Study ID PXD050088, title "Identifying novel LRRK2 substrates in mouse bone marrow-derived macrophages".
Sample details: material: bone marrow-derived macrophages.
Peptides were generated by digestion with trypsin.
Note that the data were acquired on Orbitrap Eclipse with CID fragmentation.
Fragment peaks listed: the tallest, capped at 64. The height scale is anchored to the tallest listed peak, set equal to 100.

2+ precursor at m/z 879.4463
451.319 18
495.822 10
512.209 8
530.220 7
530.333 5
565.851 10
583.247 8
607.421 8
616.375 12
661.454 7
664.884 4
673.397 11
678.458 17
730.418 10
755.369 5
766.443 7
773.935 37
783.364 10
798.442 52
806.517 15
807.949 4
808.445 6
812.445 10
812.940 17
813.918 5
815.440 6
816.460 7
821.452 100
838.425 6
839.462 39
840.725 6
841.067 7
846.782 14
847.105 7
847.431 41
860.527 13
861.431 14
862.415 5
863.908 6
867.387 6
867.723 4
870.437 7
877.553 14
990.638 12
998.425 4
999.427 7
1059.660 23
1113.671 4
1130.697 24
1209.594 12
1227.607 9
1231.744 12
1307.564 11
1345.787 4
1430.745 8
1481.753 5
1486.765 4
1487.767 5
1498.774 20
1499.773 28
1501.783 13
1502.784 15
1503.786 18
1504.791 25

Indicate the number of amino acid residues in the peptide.
Number of residues: 13.

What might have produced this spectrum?
[Acetyl]-ASNNTAS[Phospho]IAQARK[TMTpro]
Reliability: 99%
Next best: -

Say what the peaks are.
451.32 (y1), 495.82 (y6++), 512.21 (b5-H2O), 530.22 (b5), 530.33 (y7-H3PO4++), 565.85 (y8-H3PO4++), 583.25 (b6-H2O), 607.42 (y2), 616.38 (y9-H3PO4++), 673.40 (y10-H3PO4++), 678.46 (y3), 730.42 (y11-H3PO4++), 773.94 (y12-H3PO4++), 783.36 (b8-H3PO4), 806.52 (y4), 813.92 (y12-H2O++), 860.53 (y5-NH3), 870.44 (p-H2O++), 877.55 (y5), 990.64 (y6), 1059.66 (y7-H3PO4), 1130.70 (y8-H3PO4), 1209.59 (b12-H3PO4), 1231.74 (y9-H3PO4), 1307.56 (b12), 1345.79 (y10-H3PO4)

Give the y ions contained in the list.
y1, y2, y3, y4, y5 and y6.

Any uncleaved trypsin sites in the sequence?
1, namely after R12.

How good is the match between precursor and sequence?
Theoretical m/z 879.4470; mass error -0.8 ppm.

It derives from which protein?
Guanine nucleotide-binding protein G(I)/G(S)/G(O) subunit gamma-2 (Gng2, P63213), residues 2 to 14.